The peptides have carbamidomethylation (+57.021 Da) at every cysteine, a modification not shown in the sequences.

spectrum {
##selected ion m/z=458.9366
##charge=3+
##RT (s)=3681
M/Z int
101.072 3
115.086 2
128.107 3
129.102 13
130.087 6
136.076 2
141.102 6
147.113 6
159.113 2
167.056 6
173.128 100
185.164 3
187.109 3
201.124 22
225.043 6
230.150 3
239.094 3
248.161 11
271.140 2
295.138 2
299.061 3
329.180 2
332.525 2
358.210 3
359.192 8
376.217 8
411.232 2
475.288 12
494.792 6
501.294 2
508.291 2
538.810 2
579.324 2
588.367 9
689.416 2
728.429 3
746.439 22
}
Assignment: SLVSK(gg)GTLVQTK
How sure: 99%
Molecular formula: C59H107N17O20; Matched intensity: 83%; Neutral mass: 1373.788 Da; Order not fixed by the main ion series: S1-L2, V3-S4
Fragment assignments: 101.072 = imm Q, 129.102 = y1-H2O+, 130.087 = y1-NH3+, 147.113 = y1+, 159.113 = int VS-CO, 173.128 = a2+, 187.109 = int VS, 201.124 = b2+, 230.150 = y2-H2O+, 248.161 = y2+, 329.180 = int VQT, 358.210 = y3-H2O+, 359.192 = y3-NH3+, 376.217 = y3+, 475.288 = y4+, 494.792 = y8++, 579.324 = y10-NH3++, 588.367 = y5+, 689.416 = y6+, 728.429 = y7-H2O+, 746.439 = y7+

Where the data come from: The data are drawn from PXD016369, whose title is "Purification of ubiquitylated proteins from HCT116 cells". The sample derives from Homo sapiens. Sample conditions: strain: HCT116; material: cells; health: colon carcinoma; treatment: untreated; dose: 0 M; time: 0 min; extract: di-Gly peptide enrichment of TUBE-captured ubiquitylated proteins. Protease: trypsin. The mass spectrometer was Q Exactive.